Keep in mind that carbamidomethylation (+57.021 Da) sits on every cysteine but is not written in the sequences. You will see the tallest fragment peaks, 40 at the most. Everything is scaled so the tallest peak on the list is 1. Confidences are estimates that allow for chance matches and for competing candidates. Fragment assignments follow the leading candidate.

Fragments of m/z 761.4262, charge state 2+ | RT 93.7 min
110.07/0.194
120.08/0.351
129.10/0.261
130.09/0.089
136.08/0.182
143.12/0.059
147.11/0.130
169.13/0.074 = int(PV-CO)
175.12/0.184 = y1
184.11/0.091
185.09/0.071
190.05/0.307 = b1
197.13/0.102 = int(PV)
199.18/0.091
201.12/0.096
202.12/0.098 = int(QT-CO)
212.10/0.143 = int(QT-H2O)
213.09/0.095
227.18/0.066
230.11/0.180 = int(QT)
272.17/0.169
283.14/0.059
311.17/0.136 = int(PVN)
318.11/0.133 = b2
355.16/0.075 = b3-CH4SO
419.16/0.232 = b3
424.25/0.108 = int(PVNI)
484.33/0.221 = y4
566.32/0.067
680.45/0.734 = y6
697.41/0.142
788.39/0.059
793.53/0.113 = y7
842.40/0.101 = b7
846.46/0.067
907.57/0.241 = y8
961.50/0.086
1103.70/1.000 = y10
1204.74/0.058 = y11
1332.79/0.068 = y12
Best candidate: (ac)-M(ox)QTPVNIPVPVLR
Estimated probability: 0.99
Formula: C68H116N18O19S
Monoisotopic mass: 1520.8385 Da
Error: -0.4 ppm
Intensity explained: 64%
Source protein: Gem-associated protein 7 (GEMIN7, Q9H840)
Location: 1-13

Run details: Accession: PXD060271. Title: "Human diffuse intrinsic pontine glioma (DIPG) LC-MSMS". The sample was sourced from Homo sapiens. The protein sample was treated with trypsin for digestion. Spectra were recorded on Q Exactive HF using HCD fragmentation.